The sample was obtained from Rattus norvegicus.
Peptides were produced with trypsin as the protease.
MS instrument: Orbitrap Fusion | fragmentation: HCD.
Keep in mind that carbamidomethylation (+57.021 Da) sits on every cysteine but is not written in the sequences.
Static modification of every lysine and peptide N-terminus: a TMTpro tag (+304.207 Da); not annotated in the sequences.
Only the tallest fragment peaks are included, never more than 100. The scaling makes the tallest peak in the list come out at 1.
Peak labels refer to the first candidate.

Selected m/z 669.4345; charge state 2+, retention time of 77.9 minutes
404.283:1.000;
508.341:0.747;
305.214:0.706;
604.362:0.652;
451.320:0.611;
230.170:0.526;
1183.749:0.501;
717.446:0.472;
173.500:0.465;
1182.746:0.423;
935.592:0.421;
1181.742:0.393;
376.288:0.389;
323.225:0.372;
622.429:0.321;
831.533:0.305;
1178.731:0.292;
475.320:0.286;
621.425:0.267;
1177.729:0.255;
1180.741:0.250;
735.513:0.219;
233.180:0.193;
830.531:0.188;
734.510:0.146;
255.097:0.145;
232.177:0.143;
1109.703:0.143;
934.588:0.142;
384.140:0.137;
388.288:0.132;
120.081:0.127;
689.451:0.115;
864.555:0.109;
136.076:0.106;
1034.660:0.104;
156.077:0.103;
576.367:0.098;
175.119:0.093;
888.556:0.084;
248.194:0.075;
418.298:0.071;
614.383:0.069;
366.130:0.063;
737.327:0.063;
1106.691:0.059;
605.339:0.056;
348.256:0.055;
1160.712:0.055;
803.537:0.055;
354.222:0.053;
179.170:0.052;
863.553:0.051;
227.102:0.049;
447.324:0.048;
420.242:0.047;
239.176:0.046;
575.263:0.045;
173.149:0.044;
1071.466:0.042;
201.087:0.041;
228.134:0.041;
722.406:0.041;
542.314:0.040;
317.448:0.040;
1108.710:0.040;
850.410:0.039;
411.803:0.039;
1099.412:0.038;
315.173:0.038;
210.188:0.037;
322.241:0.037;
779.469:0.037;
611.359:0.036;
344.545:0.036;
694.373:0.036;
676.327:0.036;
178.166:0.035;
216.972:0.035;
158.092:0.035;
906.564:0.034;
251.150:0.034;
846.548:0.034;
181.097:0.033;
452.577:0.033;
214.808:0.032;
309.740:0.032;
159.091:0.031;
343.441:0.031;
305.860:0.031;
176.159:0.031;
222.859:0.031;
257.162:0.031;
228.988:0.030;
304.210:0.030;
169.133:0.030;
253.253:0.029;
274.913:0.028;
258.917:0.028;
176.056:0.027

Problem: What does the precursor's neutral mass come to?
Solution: Subtract 1.00728 from the m/z and multiply the result by 2: 1336.854 Da.

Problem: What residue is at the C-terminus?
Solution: Residue: lysine (K).

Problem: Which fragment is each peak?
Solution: 451.320 y1 +K | 508.341 y2 +G | 621.425 y3 +L | 734.510 y4 +L | 863.553 y5 +E | 934.588 y6 +A | 404.283 b1 +V | 475.320 b2 +A | 604.362 b3 +E | 717.446 b4 +L | 830.531 b5 +L | 376.288 a1 | 447.324 a2 | 576.367 a3 | 689.451 a4 | 305.214 intact tag

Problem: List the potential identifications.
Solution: {"VAELLGK": 0.98}

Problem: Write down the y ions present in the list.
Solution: y1, y2, y3, y4, y5 and y6.

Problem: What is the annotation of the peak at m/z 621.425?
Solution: Ion: y3. m/z: 621.425. Corresponds to the last 3 residues (LGK), charge 1+.

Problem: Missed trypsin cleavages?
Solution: The peptide contains none.